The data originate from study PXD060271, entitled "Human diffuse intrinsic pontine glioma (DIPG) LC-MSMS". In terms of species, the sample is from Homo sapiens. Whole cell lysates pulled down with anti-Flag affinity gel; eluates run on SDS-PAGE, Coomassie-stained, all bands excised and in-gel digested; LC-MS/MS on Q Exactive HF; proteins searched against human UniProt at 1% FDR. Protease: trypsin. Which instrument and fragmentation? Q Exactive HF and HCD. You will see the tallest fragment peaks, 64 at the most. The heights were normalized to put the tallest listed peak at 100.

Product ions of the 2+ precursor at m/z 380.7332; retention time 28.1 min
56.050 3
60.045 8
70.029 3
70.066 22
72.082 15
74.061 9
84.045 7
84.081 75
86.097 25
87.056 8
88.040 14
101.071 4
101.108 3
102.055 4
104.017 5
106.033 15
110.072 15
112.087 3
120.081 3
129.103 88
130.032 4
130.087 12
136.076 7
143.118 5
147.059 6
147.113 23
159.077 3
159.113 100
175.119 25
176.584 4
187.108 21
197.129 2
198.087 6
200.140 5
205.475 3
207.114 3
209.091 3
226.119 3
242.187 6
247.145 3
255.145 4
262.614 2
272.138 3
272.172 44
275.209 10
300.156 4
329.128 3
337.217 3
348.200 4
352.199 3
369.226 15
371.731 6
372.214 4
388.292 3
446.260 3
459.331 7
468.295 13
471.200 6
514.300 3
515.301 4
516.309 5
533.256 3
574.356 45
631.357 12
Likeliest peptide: SVDALKK
Est. probability: 0.99
Modified residues: none
Share of listed intensity explained: 59%
Bonds covered: 6 of 6
Source protein: Pre-mRNA-processing factor 6 (PRPF6, O94906)
Protein positions: 830-836
Measured neutral mass: 759.452 Da
Residues whose order the peaks leave open: none
Fragment annotation: a2 at 159.113; y1-18 at 129.103; Imm-K-17 at 84.081; y5 at 574.356; Imm-L/I at 86.097; y1 at 147.113; b2 at 187.108; Imm-V at 72.082; Imm-D at 88.040; y1-17 at 130.087; y2 at 275.209; a1 at 60.045; y4 at 459.331; prec-18^2+ at 371.731; internal DAL at 300.156; Imm-K at 101.108; y6^2+ at 337.217; y3 at 388.292